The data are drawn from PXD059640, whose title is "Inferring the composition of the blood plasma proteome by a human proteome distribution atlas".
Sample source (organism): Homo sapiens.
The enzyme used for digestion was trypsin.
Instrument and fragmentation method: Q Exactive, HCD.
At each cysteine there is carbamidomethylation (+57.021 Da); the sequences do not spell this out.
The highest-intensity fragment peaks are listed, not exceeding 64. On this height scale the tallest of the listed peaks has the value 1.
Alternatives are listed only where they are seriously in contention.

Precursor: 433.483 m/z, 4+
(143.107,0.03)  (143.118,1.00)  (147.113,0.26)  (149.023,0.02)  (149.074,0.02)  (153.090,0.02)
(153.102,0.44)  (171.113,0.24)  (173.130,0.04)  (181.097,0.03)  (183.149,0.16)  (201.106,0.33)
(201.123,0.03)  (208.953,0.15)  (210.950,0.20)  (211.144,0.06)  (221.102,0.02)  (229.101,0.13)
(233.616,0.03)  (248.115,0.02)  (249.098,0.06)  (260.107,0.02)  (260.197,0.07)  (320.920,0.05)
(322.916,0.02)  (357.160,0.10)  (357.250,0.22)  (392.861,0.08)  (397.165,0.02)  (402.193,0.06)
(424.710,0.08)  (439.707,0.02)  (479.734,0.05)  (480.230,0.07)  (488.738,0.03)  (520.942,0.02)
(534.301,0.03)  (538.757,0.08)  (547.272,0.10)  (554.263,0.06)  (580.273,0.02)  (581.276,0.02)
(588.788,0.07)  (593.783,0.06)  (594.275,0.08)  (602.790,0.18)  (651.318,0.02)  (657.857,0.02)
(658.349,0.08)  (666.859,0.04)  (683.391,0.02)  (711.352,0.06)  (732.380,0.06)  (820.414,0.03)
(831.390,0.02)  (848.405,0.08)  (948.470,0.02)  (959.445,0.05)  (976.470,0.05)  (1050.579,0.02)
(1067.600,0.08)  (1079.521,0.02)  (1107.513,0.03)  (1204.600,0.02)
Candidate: AVPMQHNNRPTQPLK (very strong)
Modified residues: none | Calculated monoisotopic mass: 1729.9046 Da | Matched intensity: 61% | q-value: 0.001 | Source protein: Carbonic anhydrase 1 (CA1, P00915) | Protein positions: 239-253 | Protein's organism: Homo sapiens | Observed mass: 1729.903 Da | Specificity: one end was not made by the enzyme
Explained peaks: 147.113 y1, 260.197 y2, 357.250 y3, 1067.600 y9, 534.301 y9(2+), 666.859 y11(2+), 732.380 y12(2+), 520.942 y13(3+), 171.113 b2, 1050.579 y9-NH3, 657.857 y11-H2O(2+), 658.349 y11-NH3(2+), 153.102 b2-H2O, 143.118 a2, 183.149 internal PL-CO, 201.106 internal PM-CO, 211.144 internal PL, 229.101 internal PM, 260.107 internal MQ, 357.160 internal PMQ, 397.165 internal MQH